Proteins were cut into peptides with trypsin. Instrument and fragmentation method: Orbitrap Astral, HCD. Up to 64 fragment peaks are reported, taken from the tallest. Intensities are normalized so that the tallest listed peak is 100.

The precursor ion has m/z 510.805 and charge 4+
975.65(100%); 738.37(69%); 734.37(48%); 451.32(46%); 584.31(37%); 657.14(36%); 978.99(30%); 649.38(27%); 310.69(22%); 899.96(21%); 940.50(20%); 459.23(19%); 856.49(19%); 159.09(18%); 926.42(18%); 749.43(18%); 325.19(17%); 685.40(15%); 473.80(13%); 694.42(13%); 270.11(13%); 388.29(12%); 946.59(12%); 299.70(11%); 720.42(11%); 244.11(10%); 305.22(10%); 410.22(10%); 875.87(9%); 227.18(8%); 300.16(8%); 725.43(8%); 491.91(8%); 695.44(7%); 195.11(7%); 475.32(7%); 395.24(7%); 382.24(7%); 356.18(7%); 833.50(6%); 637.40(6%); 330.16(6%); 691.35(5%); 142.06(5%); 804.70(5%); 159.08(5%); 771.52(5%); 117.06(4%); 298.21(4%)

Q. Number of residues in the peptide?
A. Length: 14 residues.

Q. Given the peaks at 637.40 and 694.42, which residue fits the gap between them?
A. Between the peaks lies a gap of 57.02, matching glycine (G), for which the residue mass is 57.02.

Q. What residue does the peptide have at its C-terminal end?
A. Lysine [K].

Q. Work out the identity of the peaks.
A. {"451.32": "y1 +K[TMTpro]", "637.40": "y2 +W", "694.42": "y3 +G", "649.38": "b4", "720.42": "b5 +A", "833.50": "b6 +L", "946.59": "b7 +L", "310.69": "y2-NH3(2+)", "159.09": "W immonium"}

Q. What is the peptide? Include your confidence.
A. [TMTpro]-STVGALLASELGWK[TMTpro]
Estimated probability: 99%

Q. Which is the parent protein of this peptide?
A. Probable gluconokinase (IDNK, Q5T6J7), residues 18 to 31.

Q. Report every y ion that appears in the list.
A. y1, y2 and y3.

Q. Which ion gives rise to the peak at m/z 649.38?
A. The ion at m/z 649.38 is b4, corresponding to the first 4 residues (STVG), charge 1+.